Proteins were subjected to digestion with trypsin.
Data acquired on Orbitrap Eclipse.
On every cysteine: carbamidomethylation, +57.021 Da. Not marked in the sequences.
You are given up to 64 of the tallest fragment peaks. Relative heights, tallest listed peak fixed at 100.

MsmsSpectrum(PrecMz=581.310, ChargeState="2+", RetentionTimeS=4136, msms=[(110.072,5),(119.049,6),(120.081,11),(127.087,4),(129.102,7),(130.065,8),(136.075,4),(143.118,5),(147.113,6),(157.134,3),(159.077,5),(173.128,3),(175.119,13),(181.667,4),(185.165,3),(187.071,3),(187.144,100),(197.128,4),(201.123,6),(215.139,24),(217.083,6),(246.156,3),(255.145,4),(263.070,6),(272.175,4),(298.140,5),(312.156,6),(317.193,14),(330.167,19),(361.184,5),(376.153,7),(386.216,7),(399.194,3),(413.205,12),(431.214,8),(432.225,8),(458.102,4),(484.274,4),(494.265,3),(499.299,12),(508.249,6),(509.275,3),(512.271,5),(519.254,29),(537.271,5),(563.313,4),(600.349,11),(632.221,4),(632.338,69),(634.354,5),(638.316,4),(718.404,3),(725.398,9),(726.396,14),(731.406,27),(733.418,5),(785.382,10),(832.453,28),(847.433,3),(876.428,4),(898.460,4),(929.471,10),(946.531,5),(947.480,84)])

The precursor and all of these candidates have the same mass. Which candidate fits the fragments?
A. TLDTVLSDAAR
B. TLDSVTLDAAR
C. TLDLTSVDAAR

A - TLDTVLSDAAR.

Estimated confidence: 0.99
Annotated peaks: int. DA-CO at 159.077; int. TV-CO at 173.128; y1 at 175.119; int. DA at 187.071; a2 at 187.144; b2-H2O at 197.128; int. TV at 201.123; b2 at 215.139; int. DT at 217.083; y2 at 246.156; b3-H2O at 312.156; y3 at 317.193; b3 at 330.167; b4-H2O at 413.205; b4 at 431.214; y4 at 432.225; b5-H2O at 512.271; y5 at 519.254; y6 at 632.338; y7 at 731.406; y8 at 832.453; b9-H2O at 898.460; y9-H2O at 929.471; y9 at 947.480